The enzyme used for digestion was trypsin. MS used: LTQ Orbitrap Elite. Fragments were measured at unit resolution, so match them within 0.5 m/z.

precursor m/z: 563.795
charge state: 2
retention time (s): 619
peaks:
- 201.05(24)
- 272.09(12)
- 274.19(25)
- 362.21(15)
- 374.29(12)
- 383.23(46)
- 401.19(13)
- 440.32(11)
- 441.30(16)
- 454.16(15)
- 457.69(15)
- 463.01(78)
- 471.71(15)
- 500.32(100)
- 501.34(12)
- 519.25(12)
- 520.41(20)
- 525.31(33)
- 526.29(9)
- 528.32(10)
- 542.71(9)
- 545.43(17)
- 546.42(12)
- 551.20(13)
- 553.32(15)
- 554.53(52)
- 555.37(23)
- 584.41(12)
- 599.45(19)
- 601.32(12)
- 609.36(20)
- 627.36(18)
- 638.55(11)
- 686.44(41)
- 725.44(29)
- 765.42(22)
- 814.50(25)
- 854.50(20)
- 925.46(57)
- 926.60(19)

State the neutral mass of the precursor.
With 1.00728 as the proton mass, (m/z − 1.00728) × 2 = 1125.575 Da.

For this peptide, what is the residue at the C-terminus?
It is arginine (R).

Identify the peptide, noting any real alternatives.
SPQQSVPEVR
Posterior probability: 0.99

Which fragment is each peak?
{"274.19": "y2", "441.30": "b4", "463.01": "y8-H2O++", "500.32": "y4", "501.34": "y4 M+1", "520.41": "y9++", "528.32": "b5", "554.53": "precursor-H2O++", "599.45": "y5", "609.36": "b6-H2O", "627.36": "b6", "686.44": "y6", "814.50": "y7"}

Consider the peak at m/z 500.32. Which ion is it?
The signal at m/z 500.32 corresponds to y4, namely the last 4 residues (PEVR), charge 1+.

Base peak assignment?
m/z 500.32 = y4; the last 4 residues (PEVR), charge 1+.

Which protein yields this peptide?
Trans-sialidase (Tb09.211.4510, Q38D60), residues 278 to 287.

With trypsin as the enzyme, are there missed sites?
There are none.